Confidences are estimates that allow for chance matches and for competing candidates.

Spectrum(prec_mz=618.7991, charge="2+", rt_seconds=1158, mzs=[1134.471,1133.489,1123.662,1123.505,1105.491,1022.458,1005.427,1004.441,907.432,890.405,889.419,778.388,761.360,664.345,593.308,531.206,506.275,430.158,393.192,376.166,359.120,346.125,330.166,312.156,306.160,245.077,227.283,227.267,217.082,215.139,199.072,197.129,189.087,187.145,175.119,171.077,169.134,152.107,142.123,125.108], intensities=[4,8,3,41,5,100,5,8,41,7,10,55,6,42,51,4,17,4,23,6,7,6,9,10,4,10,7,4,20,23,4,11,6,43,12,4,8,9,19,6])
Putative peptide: LTDENASISMR
Certainty: confident
Modified residues: none
Elemental formula: C49H85N15O20S
Precursor mass error: +1.7 ppm
Bonds covered: 10 of 10
Specificity: one end was not made by the enzyme
Fragment assignments: 1022.458 (y9); 778.388 (y7); 593.308 (y5); 187.145 (a2); 664.345 (y6); 1123.505 (y10); 907.432 (y8); 215.139 (b2); 393.192 (y3); 217.082 (TD internal); 506.275 (y4); 175.119 (y1); 197.129 (b2-H2O); 312.156 (b3-H2O); 889.419 (y8-H2O); 245.077 (DE internal); 330.166 (b3); 1004.441 (y9-H2O); 359.120 (DEN internal); 890.405 (y8-NH3); 376.166 (y3-NH3); 761.360 (y7-NH3); 189.087 (TD-CO internal); 346.125 (TDE internal); 1005.427 (y9-NH3); 1105.491 (y10-H2O); 306.160 (y2); 199.072 (TD-H2O internal); 430.158 (DENA internal)

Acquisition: Digest: trypsin. Fragmentation by HCD.